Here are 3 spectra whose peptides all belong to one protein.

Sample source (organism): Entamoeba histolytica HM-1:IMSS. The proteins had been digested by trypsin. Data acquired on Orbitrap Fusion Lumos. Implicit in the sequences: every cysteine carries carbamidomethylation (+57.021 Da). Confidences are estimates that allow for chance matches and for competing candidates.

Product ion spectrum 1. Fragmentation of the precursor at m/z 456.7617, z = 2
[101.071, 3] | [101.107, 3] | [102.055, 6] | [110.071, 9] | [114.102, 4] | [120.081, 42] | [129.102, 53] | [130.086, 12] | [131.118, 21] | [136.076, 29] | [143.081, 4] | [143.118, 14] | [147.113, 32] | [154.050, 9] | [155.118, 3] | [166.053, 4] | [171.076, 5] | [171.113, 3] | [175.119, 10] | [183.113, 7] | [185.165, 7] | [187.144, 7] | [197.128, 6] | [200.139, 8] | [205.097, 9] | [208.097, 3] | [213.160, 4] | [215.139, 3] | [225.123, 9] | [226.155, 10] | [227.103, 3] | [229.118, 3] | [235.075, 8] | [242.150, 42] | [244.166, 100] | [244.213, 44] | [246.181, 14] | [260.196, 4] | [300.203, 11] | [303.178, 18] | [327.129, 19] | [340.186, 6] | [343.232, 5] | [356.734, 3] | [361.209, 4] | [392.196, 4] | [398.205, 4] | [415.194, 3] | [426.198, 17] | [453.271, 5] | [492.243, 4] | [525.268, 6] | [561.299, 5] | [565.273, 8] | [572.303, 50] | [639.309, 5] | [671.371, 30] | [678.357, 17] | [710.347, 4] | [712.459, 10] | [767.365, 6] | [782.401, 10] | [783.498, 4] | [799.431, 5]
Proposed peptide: IQVPNDVK (confidence 99%)
Peak assignments:
[101.071, 3] immonium Q | [101.107, 3] immonium K | [102.055, 6] ? | [110.071, 9] ? | [114.102, 4] ? | [120.081, 42] ? | [129.102, 53] y_1-H2O | [130.086, 12] y_1-NH3 | [131.118, 21] ? | [136.076, 29] ? | [143.081, 4] ? | [143.118, 14] ? | [147.113, 32] y_1 | [154.050, 9] ? | [155.118, 3] ? | [166.053, 4] ? | [171.076, 5] ? | [171.113, 3] ? | [175.119, 10] ? | [183.113, 7] ? | [185.165, 7] ? | [187.144, 7] ? | [197.128, 6] ? | [200.139, 8] ? | [205.097, 9] ? | [208.097, 3] ? | [213.160, 4] ? | [215.139, 3] ? | [225.123, 9] b_2-NH3 | [226.155, 10] ? | [227.103, 3] ? | [229.118, 3] ? | [235.075, 8] ? | [242.150, 42] b_2 | [244.166, 100] ? | [244.213, 44] ? | [246.181, 14] y_2 | [260.196, 4] ? | [300.203, 11] ? | [303.178, 18] ? | [327.129, 19] internal PND | [340.186, 6] ? | [343.232, 5] ? | [356.734, 3] ? | [361.209, 4] y_3 | [392.196, 4] ? | [398.205, 4] ? | [415.194, 3] ? | [426.198, 17] internal VPND | [453.271, 5] ? | [492.243, 4] ? | [525.268, 6] ? | [561.299, 5] ? | [565.273, 8] ? | [572.303, 50] y_5 | [639.309, 5] ? | [671.371, 30] y_6 | [678.357, 17] ? | [710.347, 4] ? | [712.459, 10] ? | [767.365, 6] ? | [782.401, 10] y_7-NH3 | [783.498, 4] ? | [799.431, 5] y_7
Likely interfering peptide: FGAFGSSNK (2+), giving 205.097 = b_2, 492.243 = y_5, 639.309 = y_6, 710.347 = y_7, 767.365 = y_8

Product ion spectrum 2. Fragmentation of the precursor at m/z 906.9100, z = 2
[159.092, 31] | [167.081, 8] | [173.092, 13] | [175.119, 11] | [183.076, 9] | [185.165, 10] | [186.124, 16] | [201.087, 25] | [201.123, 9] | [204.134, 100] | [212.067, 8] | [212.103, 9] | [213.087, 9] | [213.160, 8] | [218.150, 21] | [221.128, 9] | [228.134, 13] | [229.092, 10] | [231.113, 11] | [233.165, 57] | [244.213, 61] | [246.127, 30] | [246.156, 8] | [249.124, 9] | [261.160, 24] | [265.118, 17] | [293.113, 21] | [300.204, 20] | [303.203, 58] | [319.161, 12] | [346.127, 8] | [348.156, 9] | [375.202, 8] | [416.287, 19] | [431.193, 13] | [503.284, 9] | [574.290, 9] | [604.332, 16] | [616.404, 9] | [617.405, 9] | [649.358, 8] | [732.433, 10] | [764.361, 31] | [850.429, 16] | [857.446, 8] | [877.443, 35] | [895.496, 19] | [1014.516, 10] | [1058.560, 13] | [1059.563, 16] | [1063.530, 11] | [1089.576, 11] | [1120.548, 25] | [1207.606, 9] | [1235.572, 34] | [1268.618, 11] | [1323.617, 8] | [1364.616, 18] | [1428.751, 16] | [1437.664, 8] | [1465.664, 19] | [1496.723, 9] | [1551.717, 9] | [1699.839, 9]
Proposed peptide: EAFTEDGWLCTGDIAK (confidence 99%)
Peak assignments:
[159.092, 31] immonium W | [167.081, 8] ? | [173.092, 13] a_2 | [175.119, 11] ? | [183.076, 9] b_2-H2O | [185.165, 10] ? | [186.124, 16] ? | [201.087, 25] b_2 | [201.123, 9] y_2-NH3 | [204.134, 100] ? | [212.067, 8] ? | [212.103, 9] ? | [213.087, 9] ? | [213.160, 8] ? | [218.150, 21] y_2 | [221.128, 9] ? | [228.134, 13] ? | [229.092, 10] ? | [231.113, 11] ? | [233.165, 57] ? | [244.213, 61] ? | [246.127, 30] ? | [246.156, 8] ? | [249.124, 9] ? | [261.160, 24] ? | [265.118, 17] ? | [293.113, 21] ? | [300.204, 20] ? | [303.203, 58] ? | [319.161, 12] ? | [346.127, 8] internal TED | [348.156, 9] b_3 | [375.202, 8] ? | [416.287, 19] ? | [431.193, 13] b_4-H2O | [503.284, 9] y_5 | [574.290, 9] ? | [604.332, 16] y_6 | [616.404, 9] ? | [617.405, 9] ? | [649.358, 8] ? | [732.433, 10] ? | [764.361, 31] y_7 | [850.429, 16] ? | [857.446, 8] ? | [877.443, 35] y_8 | [895.496, 19] ? | [1014.516, 10] ? | [1058.560, 13] ? | [1059.563, 16] ? | [1063.530, 11] y_9 | [1089.576, 11] ? | [1120.548, 25] y_10 | [1207.606, 9] ? | [1235.572, 34] y_11 | [1268.618, 11] ? | [1323.617, 8] ? | [1364.616, 18] y_12 | [1428.751, 16] ? | [1437.664, 8] ? | [1465.664, 19] y_13 | [1496.723, 9] ? | [1551.717, 9] ? | [1699.839, 9] ?

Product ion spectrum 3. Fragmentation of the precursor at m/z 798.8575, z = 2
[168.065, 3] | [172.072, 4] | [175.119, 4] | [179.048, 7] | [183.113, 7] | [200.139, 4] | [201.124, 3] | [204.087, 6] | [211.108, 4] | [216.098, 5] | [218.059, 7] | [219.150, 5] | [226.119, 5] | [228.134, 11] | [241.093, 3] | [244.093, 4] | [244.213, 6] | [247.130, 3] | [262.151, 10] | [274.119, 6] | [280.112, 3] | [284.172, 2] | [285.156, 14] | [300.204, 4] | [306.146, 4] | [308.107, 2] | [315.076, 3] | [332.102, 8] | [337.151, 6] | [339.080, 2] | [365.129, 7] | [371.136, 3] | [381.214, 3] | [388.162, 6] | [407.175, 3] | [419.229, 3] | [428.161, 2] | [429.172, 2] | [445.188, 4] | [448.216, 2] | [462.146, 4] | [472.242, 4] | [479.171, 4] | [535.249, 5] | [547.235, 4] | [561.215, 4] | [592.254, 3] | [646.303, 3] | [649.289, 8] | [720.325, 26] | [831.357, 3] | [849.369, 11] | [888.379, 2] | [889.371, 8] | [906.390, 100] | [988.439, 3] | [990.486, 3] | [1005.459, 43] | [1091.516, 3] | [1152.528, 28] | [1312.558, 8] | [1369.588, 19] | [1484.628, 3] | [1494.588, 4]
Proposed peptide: LNGCFVGEANSGESR (confidence 99%)
Peak assignments:
[168.065, 3] ? | [172.072, 4] internal NG | [175.119, 4] y_1 | [179.048, 7] ? | [183.113, 7] ? | [200.139, 4] a_2 | [201.124, 3] ? | [204.087, 6] ? | [211.108, 4] b_2-NH3 | [216.098, 5] ? | [218.059, 7] internal GC | [219.150, 5] ? | [226.119, 5] ? | [228.134, 11] b_2 | [241.093, 3] ? | [244.093, 4] ? | [244.213, 6] ? | [247.130, 3] ? | [262.151, 10] y_2 | [274.119, 6] ? | [280.112, 3] internal CF-CO | [284.172, 2] ? | [285.156, 14] b_3 | [300.204, 4] ? | [306.146, 4] ? | [308.107, 2] internal CF | [315.076, 3] ? | [332.102, 8] internal NGC | [337.151, 6] ? | [339.080, 2] ? | [365.129, 7] internal GCF | [371.136, 3] ? | [381.214, 3] ? | [388.162, 6] ? | [407.175, 3] internal CFV | [419.229, 3] ? | [428.161, 2] b_4-NH3 | [429.172, 2] ? | [445.188, 4] b_4 | [448.216, 2] y_4 | [462.146, 4] ? | [472.242, 4] ? | [479.171, 4] internal NGCF | [535.249, 5] y_5 | [547.235, 4] ? | [561.215, 4] ? | [592.254, 3] b_5 | [646.303, 3] ? | [649.289, 8] y_6 | [720.325, 26] y_7 | [831.357, 3] y_8-H2O | [849.369, 11] y_8 | [888.379, 2] y_9-H2O | [889.371, 8] y_9-NH3 | [906.390, 100] y_9 | [988.439, 3] y_10-NH3 | [990.486, 3] ? | [1005.459, 43] y_10 | [1091.516, 3] ? | [1152.528, 28] y_11 | [1312.558, 8] y_12 | [1369.588, 19] y_13 | [1484.628, 3] ? | [1494.588, 4] ?

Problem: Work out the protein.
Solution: Long-chain-fatty-acid--CoA ligase, putative (EHI_127830, C4M520).

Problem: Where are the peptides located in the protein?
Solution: LNGCFVGEANSGESR (31-45), IQVPNDVK (209-216), EAFTEDGWLCTGDIAK (527-542).

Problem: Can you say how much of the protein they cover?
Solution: Sequence coverage is 6% (39 of 688 residues).